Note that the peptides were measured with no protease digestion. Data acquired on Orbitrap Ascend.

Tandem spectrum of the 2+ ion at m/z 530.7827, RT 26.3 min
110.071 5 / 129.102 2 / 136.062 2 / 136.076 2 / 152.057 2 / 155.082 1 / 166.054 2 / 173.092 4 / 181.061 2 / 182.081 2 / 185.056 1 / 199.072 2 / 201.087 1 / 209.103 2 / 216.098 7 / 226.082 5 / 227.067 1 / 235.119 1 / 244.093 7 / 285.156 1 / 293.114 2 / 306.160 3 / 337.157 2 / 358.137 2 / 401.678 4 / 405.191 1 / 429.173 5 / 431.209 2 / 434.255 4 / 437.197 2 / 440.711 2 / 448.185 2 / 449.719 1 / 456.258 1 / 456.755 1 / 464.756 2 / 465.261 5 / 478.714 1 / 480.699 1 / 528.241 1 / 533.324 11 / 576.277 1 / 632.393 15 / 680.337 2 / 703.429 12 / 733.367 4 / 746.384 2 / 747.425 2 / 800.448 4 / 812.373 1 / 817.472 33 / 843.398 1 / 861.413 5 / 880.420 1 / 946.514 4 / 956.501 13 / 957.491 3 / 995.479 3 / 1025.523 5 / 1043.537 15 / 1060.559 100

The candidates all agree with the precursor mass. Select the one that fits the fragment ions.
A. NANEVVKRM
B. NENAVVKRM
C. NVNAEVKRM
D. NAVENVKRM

Best fit: B
b and y ion matches: 8 for A, 12 for B, 6 for C and 7 for D.

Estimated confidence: near certain, 99%
Peak labels: y2 (306.160); y3 (434.255); y4 (533.324); y5 (632.393); y6 (703.429); y7 (817.472); y8 (946.514); b2 (244.093); b3 (358.137); b4 (429.173); b5 (528.241); b8++ (456.258); y7-NH3 (800.448); y8-H2O++ (464.756); b2-H2O (226.082); b2-NH3 (227.067); a2 (216.098); p (1060.559); int(NAV) (285.156)
Further peaks fit a co-eluting peptide: AEDGLKHEY, 2+, precursor 531.25. Ions: y1 (182.081); b2 (201.087); y3 (448.185); y4 (576.277); y6 (746.384); y7 (861.413); b8 (880.420)